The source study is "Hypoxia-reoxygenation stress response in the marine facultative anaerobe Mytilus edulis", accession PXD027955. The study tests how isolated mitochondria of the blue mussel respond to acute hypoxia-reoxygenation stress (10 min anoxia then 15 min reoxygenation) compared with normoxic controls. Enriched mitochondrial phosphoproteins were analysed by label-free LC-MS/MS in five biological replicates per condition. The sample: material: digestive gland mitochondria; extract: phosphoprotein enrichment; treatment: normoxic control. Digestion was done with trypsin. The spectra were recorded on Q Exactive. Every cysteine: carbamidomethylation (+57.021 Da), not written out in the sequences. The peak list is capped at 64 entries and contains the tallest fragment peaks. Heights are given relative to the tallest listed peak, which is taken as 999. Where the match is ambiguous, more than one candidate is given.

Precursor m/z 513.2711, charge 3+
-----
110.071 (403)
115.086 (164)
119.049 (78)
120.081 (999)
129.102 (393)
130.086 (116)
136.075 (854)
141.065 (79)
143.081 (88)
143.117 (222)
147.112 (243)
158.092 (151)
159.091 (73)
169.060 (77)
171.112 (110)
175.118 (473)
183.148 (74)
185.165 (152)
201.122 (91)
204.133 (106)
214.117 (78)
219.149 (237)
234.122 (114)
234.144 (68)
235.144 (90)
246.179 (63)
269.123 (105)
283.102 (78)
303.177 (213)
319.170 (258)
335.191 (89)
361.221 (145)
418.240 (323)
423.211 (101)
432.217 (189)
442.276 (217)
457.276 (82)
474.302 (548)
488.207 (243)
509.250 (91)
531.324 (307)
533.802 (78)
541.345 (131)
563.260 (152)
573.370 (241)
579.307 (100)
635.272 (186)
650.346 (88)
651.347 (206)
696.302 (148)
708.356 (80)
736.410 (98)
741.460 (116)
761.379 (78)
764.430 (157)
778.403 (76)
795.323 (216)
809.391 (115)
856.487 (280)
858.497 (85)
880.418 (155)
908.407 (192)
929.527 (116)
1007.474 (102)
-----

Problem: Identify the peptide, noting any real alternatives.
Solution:
#1 AAEEAHADLVIVGSR	0.99

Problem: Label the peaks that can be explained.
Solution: 110.071 is H immonium, 115.086 is a2, 143.081 is b2, 158.092 is y1-NH3, 175.118 is y1, 319.170 is y3, 418.240 is y4, 531.324 is y5, 533.802 is y10++, 795.323 is b8, 858.497 is y8, 880.418 is a9, 908.407 is b9, 929.527 is y9, 1007.474 is b10
Likely interfering peptide: AVDSLVPIGR, charge 2, m/z 513.80; its peaks: 171.112 is b2, 442.276 is y4, 541.345 is y5, 741.460 is y7, 856.487 is y8